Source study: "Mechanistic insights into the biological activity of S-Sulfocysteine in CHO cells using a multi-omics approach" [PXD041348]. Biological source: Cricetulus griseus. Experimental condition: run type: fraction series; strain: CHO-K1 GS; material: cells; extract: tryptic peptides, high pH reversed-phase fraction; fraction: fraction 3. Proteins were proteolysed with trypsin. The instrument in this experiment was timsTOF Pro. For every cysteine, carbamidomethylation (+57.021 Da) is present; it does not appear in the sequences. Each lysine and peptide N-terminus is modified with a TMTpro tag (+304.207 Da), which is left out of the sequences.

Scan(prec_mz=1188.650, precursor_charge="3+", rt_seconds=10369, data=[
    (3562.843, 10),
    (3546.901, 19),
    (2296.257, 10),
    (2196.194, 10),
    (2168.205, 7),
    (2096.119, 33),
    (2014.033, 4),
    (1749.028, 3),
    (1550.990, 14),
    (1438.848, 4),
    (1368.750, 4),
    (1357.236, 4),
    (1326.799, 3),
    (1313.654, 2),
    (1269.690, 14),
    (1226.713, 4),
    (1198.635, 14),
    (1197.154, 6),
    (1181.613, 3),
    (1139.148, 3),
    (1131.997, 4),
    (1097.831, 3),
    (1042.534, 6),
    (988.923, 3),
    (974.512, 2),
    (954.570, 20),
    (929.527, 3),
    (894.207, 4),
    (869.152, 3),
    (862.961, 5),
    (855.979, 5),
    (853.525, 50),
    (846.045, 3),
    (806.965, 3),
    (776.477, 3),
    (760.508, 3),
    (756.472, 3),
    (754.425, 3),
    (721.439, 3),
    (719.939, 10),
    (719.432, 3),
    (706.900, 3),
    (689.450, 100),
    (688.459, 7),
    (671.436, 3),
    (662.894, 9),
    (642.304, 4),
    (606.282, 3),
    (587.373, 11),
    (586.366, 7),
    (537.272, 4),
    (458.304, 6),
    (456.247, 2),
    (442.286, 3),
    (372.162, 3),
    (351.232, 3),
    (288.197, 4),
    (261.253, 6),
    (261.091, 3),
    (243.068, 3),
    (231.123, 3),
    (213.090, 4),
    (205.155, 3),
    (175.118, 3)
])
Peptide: ALSIPPNIDVLLCEQEVVADETPAVQAVLR 0.90
Chemical formula: C151[13C]7H264N38[15N]2O50S
Calculated mass: 3562.9241 Da
Share of listed intensity explained: 49%
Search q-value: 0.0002
Order not fixed by the main ion series: A1-I4, P5-E14, Q15-V17, D20-E21, A24-V25, A27-L29
Fragment matches:
y1+	175.118
internal-QEVV	456.247
y4+	458.304
y5+	586.366
b4-H2O+	671.436
b4+	689.450
y7+	756.472
y8+	853.525
y16++	862.961
y9+	954.570
y11-NH3+	1181.613
y11+	1198.635
y12+	1269.690
y13+	1368.750
a17+	2168.205
b17+	2196.194